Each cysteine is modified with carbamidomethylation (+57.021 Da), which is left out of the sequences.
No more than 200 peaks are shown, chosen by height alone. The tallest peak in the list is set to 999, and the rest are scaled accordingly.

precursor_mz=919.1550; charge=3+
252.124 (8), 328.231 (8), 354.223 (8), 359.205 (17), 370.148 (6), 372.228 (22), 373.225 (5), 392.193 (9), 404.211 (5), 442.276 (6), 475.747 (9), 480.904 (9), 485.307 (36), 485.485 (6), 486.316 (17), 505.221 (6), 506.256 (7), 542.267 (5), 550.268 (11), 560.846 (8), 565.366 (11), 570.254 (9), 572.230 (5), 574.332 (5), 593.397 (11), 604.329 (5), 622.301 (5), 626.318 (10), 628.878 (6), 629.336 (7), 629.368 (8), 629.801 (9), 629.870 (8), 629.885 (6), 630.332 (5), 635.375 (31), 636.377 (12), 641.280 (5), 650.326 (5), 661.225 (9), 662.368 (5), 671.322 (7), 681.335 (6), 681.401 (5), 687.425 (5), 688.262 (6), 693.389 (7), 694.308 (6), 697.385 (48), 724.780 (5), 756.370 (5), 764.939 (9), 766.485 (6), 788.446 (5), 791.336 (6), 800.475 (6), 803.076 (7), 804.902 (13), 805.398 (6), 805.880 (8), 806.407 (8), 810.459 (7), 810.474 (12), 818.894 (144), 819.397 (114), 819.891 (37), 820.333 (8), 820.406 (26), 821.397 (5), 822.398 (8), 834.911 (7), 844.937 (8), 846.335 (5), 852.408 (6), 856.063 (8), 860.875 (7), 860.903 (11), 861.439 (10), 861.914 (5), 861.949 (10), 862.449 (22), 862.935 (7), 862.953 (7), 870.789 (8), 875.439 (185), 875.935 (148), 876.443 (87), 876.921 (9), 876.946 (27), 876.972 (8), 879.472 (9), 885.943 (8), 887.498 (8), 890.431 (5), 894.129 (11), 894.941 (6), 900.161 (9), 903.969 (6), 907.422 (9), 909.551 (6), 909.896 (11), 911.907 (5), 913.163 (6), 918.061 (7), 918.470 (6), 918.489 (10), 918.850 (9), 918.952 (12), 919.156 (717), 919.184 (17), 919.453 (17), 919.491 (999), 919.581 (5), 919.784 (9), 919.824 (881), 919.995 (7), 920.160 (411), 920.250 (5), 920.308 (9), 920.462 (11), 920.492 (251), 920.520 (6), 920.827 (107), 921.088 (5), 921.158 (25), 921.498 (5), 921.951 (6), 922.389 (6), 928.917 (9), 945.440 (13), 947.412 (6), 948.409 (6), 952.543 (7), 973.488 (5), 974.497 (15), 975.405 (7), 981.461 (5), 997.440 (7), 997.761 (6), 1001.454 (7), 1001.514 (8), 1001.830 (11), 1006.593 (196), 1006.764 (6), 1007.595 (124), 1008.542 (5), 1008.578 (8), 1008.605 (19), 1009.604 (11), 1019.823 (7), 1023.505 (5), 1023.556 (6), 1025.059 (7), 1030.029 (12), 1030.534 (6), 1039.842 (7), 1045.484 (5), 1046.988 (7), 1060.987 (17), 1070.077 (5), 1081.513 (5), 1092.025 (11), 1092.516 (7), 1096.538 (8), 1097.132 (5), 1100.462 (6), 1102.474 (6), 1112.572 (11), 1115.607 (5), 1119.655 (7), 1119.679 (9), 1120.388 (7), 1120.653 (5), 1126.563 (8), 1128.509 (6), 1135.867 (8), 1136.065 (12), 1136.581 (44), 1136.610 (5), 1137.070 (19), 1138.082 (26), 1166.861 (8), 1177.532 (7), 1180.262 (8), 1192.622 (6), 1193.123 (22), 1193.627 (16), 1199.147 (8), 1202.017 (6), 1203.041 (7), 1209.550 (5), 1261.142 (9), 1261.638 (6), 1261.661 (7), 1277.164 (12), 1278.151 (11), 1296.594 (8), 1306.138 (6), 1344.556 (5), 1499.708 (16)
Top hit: SAAELERLEEEIEHIPVLPDLPAGK
Chance of being right: 90%
Next best: none
PTMs: none
Formula: C122H199N31O41
Monoisotopic mass: 2754.4440 Da
Mass error: -0.3 ppm
Intensity explained: 71%
Cleavages seen: 10 of 24
Assignments: y4 (372.228); y5 (485.307); y12^2 (628.878); internal PVLPDL (635.375); internal PVLPDL iso1 (636.377); y13^2 (693.389); y7 (697.385); y8 (810.474); b14^2 (818.894); b14^2 iso1 (819.397); b14^2 iso2 (819.891); b15^2 (875.439); b15^2 iso1 (875.935); b15^2 iso2 (876.443); b15^2 iso3 (876.946); y9 (909.551); prec-H2O^3 (913.163); prec^3 (919.156); prec^3 iso1 (919.491); prec^3 iso2 (919.824); prec^3 iso3 (920.160); b17^2 (973.488); y10 (1006.593); y10 iso1 (1007.595); y10 iso2 (1008.605); y10 iso3 (1009.604); b18^2 (1030.029); b18^2 iso1 (1030.534); y11 (1119.679); b20^2 (1136.065); b21^2 (1192.622); y21^2 (1199.147); b13 (1499.708)

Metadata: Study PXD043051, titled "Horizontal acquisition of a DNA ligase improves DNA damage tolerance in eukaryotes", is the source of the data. Derived from Adineta vaga. Sample conditions: material: whole animal soluble protein extract. Peptides were produced with trypsin as the protease. Mass spectrometer used: timsTOF Pro.